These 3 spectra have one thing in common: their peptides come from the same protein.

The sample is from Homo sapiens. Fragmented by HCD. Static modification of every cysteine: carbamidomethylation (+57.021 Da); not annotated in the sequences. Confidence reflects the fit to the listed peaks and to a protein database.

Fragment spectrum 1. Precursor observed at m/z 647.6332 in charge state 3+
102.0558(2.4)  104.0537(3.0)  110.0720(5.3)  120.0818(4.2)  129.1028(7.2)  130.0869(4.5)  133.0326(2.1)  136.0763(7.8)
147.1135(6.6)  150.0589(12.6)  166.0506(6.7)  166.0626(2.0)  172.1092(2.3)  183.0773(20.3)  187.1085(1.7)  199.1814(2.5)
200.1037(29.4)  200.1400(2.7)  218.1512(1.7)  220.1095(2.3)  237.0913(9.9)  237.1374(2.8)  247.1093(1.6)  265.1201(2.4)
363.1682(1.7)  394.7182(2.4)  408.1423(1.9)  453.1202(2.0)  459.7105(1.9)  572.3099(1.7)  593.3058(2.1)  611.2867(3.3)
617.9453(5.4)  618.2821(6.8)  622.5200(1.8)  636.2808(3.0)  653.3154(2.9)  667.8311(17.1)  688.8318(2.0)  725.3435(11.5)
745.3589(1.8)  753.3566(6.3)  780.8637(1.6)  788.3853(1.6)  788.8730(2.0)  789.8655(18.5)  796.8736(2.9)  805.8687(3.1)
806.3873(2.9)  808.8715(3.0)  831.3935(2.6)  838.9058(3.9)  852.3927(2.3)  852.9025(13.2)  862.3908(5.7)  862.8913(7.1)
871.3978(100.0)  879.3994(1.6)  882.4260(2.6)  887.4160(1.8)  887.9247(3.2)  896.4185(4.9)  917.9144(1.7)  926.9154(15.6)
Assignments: 150.0589 = y1 +M, 237.0913 = y2 +S, 611.2867 = y11 2+, 667.8311 = y12 2+ +I, 725.3435 = y13 2+ +D, 789.8655 = y14 2+ +E, 871.3978 = y15 2+ +Y, 200.1037 = b2 +AQ, 363.1682 = b3 +Y, 788.3853 = b14 2+, 852.9025 = b15 2+ +E, 896.4185 = b16 2+ +S, 780.8637 = y14-H2O 2+, 862.3908 = y15-H2O 2+, 862.8913 = y15-NH3 2+, 926.9154 = y16-NH3 2+, 183.0773 = b2-NH3, 887.4160 = b16-H2O 2+, 172.1092 = a2, 408.1423 = internal-YED, 102.0558 = Imm-E, 104.0537 = Imm-M, 136.0763 = Imm-Y, 887.9247 = b16-H2O 2+ isotope
Peptide call: AQYEDIANRSRAEAESM (confidence 0.99)

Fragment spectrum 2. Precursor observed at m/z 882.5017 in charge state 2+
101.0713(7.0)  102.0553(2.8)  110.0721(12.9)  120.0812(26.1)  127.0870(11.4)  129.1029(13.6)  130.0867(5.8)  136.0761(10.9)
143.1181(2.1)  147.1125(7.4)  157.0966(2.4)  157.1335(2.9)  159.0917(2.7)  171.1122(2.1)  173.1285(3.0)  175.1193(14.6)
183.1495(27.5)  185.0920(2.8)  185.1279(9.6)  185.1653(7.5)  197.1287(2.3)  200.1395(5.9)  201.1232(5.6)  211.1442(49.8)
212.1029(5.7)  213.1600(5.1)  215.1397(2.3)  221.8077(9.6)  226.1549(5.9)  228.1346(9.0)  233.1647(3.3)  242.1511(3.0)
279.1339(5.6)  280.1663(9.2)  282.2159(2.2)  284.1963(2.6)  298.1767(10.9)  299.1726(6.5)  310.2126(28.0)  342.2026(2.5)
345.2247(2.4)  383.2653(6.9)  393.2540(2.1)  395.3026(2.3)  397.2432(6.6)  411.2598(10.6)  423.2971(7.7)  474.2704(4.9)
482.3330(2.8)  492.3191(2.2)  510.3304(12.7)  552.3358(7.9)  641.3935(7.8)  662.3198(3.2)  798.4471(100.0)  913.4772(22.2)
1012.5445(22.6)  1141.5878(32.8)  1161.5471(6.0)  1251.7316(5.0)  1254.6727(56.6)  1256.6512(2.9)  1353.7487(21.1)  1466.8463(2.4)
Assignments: 175.1193 = y1 +R, 345.2247 = y3 +AV, 474.2704 = y4 +Q[Deamidated], 798.4471 = y7 +PNI, 913.4772 = y8 +D, 1012.5445 = y9 +V, 1141.5878 = y10 +E, 1254.6727 = y11 +L, 1353.7487 = y12 +V, 201.1232 = b2 +LS, 298.1767 = b3 +P, 411.2598 = b4 +L, 510.3304 = b5 +V, 280.1663 = b3-H2O, 393.2540 = b4-H2O, 492.3191 = b5-H2O, 173.1285 = a2, 383.2653 = a4, 482.3330 = a5, 143.1181 = internal-AV-CO, 157.0966 = internal-SP-CO, 171.1122 = internal-AV, 183.1495 = internal-PL-CO, 185.0920 = internal-SP, 185.1653 = internal-LV-CO, 200.1395 = internal-NI-CO, 211.1442 = internal-PL, 212.1029 = internal-PN, 213.1600 = internal-LV, 228.1346 = internal-NI, 310.2126 = internal-PLV, 342.2026 = internal-VLE, 397.2432 = internal-SPLV, 423.2971 = internal-PLVL, 102.0553 = Imm-E
Peptide call: LSPLVLEVDPNIQ[Deamidated]AVR (confidence 0.95) / LSPLVLEVDPN[Deamidated]IQAVR (confidence 0.05)

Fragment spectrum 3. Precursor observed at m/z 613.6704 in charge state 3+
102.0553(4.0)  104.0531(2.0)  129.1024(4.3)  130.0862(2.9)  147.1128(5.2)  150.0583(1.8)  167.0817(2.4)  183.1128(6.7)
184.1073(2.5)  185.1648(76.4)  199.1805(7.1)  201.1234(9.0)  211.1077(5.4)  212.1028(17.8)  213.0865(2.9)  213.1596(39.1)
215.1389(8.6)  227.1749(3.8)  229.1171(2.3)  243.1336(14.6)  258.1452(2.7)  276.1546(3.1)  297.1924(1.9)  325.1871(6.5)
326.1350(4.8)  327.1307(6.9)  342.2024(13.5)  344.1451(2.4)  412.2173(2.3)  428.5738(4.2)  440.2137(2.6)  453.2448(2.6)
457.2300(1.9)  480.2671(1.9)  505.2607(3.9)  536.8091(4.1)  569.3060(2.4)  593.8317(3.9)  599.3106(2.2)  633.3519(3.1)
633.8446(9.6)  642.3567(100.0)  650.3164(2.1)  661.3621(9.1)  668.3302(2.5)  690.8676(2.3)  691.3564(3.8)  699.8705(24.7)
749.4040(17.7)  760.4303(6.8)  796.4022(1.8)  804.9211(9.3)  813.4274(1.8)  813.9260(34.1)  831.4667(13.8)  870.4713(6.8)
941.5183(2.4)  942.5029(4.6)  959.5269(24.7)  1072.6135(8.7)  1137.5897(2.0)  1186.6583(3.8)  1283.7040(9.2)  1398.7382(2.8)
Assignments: 147.1128 = y1 +K, 276.1546 = y2 +E, 505.2607 = y4 +TQ, 661.3621 = y5 +R, 760.4303 = y6 +V, 831.4667 = y7 +A, 959.5269 = y8 +Q, 480.2671 = y8 2+, 1072.6135 = y9 +I, 536.8091 = y9 2+, 1186.6583 = y10 +N, 593.8317 = y10 2+, 1283.7040 = y11 +P, 642.3567 = y11 2+, 1398.7382 = y12 +D, 699.8705 = y12 2+, 749.4040 = y13 2+ +V, 813.9260 = y14 2+ +E, 870.4713 = y15 2+ +L, 213.1596 = b2 +VL, 342.2024 = b3 +E, 129.1024 = y1-H2O, 130.0862 = y1-NH3, 258.1452 = y2-H2O, 941.5183 = y8-H2O, 942.5029 = y8-NH3, 633.3519 = y11-H2O 2+, 633.8446 = y11-NH3 2+, 690.8676 = y12-H2O 2+, 691.3564 = y12-NH3 2+, 804.9211 = y14-H2O 2+, 185.1648 = a2, 184.1073 = internal-PN-CO, 201.1234 = internal-EV-CO, 211.1077 = internal-EV-H2O, 212.1028 = internal-PN, 213.0865 = internal-DP, 215.1389 = internal-LE-CO, 229.1171 = internal-EV, 243.1336 = internal-LE, 325.1871 = internal-PNI, 326.1350 = internal-EVD-H2O, 327.1307 = internal-DPN, 344.1451 = internal-EVD, 440.2137 = internal-DPNI, 453.2448 = internal-PNIQ, 457.2300 = internal-LEVD, 102.0553 = Imm-E
Peptide call: VLEVDPNIQAVRTQEK (confidence 0.99)

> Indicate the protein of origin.
Keratin, type II cytoskeletal 8 (KRT8, P05787).

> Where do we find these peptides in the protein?
LSPLVLEVDPNIQAVR (73-88), VLEVDPNIQAVRTQEK (77-92), AQYEDIANRSRAEAESM (265-281).

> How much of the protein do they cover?
Coverage: 37 of 483 residues, 8%.